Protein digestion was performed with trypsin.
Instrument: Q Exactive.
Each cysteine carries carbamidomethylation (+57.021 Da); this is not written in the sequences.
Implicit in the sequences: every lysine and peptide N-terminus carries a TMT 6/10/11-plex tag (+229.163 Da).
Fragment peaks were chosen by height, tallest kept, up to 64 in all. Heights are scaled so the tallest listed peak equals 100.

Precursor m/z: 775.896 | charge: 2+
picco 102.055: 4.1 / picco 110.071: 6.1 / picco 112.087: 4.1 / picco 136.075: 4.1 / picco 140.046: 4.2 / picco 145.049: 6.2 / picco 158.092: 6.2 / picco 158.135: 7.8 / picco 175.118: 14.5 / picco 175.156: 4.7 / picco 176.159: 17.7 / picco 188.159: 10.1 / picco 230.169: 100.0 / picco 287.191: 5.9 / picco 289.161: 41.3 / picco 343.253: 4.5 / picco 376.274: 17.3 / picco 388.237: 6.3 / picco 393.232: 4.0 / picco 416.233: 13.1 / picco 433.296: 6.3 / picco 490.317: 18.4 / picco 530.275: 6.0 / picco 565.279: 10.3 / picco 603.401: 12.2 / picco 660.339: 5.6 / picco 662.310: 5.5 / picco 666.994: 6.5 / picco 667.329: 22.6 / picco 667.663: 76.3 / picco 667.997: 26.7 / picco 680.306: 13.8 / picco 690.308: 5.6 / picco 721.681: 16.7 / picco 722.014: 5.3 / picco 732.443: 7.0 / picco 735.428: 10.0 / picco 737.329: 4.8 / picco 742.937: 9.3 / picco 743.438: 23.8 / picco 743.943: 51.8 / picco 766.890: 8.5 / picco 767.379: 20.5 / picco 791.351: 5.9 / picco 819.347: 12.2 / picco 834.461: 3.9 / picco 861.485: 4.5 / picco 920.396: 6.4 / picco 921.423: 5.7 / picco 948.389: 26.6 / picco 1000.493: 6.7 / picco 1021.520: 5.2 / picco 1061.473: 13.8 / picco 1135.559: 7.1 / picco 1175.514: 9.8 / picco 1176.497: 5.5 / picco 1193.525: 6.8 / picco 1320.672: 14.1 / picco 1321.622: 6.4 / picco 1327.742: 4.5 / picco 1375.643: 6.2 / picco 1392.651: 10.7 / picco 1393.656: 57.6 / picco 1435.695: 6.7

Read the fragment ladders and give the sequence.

For the precursor at m/z 775.896 in charge state 2+, the neutral mass is 1549.777 Da.

y series, reading in from the C-terminus, initial value water plus a proton (19.018):
y1 376.274: +357.256 = K(+229.16)
y2 490.317: +114.043 = N
y3 603.401: +113.084 = L/I
y4 732.443: +129.042 = E
y5 861.485: +129.042 = E
y6 1021.520: +160.035 = C(+57.02)
y7 1135.559: +114.039 = N
Going from the last y ion to the whole peptide (MH+): 415.23 = maybe W, or A + D, or E + G, after taking off the terminal +229.16; order not shown

The b series goes from the N-terminus, and its starting value is a proton (1.007):
b1 287.191: +286.184 = G with the terminal +229.16
b2 416.233: +129.042 = E
b3 530.275: +114.042 = N
b4 690.308: +160.033 = C(+57.02)
b5 819.347: +129.039 = E
b6 948.389: +129.042 = E
b7 1061.473: +113.084 = L/I
b8 1175.514: +114.041 = N
Remaining mass between the last b ion and MH+ - H2O: 357.26 = K(+229.16)

Assigned peptide GENCEEINK, theoretical mass 1549.781 Da. These steps cannot tell L from I.

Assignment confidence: 0.99
Annotation: [(376.274, "y1"), (490.317, "y2"), (603.401, "y3"), (732.443, "y4"), (861.485, "y5"), (1021.520, "y6"), (1135.559, "y7"), (287.191, "b1"), (416.233, "b2"), (530.275, "b3"), (690.308, "b4"), (819.347, "b5"), (948.389, "b6"), (1061.473, "b7"), (1175.514, "b8"), (388.237, "a2"), (662.310, "a4"), (791.351, "a5"), (920.396, "a6"), (766.890, "prec-18^2"), (767.379, "prec-17^2"), (102.055, "immonium E"), (230.169, "intact tag")]